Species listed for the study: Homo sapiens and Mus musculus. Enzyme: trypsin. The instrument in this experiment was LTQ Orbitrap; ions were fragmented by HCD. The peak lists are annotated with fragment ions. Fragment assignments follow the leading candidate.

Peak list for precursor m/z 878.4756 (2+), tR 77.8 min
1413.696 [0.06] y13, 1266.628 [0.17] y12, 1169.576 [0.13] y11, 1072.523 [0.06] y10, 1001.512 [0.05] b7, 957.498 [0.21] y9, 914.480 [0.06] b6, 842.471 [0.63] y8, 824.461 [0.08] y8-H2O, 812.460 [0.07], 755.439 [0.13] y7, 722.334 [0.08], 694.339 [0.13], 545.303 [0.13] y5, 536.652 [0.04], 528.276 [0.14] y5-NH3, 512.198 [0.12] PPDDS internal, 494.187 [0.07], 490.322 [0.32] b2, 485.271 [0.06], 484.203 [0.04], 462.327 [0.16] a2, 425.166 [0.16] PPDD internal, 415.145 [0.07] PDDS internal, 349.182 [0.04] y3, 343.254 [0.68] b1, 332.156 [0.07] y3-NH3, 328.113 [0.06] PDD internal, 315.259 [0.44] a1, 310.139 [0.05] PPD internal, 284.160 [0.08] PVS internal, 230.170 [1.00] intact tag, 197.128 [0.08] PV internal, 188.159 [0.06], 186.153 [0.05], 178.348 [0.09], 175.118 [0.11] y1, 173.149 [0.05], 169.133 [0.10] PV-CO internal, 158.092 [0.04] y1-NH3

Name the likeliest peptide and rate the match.
1. (tmt)-LFPPDDSPLPVSSR: 0.99

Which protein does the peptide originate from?
Serine/arginine-rich splicing factor 11 (SRSF11, Q05519, Homo sapiens), residues 64 to 77; it is shared, with other genes numbering 1.

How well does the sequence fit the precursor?
Referenced to the computed m/z of 878.4776, the error is -2.2 ppm.

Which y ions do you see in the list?
y1, y3, y5, y7, y8, y9, y10, y11, y12 and y13.

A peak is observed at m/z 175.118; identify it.
Identity of m/z 175.118: y1 - the last residue (R), charge 1+.